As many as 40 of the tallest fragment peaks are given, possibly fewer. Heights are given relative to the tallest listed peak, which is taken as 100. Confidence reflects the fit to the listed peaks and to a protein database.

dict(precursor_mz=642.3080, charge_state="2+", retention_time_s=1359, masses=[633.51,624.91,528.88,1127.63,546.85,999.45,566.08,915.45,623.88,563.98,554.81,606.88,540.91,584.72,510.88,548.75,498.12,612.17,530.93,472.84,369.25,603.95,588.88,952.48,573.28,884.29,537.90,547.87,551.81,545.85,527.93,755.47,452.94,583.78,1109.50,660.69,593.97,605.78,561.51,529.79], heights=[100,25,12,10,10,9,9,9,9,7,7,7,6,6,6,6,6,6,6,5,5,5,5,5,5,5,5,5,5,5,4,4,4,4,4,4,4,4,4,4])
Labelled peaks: 369.25: y3 +HGR, 498.12: y4 +E, 755.47: y6 +KE, 999.45: y8 +DE, 915.45: b7, 1109.50: b9 +HG, 633.51: parent-H2O^2
Potential peptides:
1. QRDEKEEHGR, 0.99
PTMs: none
Formula: C50H82N20O20
Intensity explained: 39%
Backbone bonds with an ion: 5 of 9
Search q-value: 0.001
Species: Pogona vitticeps
Order not shown by the fragments: Q1-R2, D3-E4, K5-E6, H8-G9

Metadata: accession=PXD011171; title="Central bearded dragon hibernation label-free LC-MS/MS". The sample was obtained from Pogona vitticeps. Protease: trypsin. The spectra were recorded on Orbitrap Fusion Lumos. Expect fragment mass errors of up to 0.5 m/z.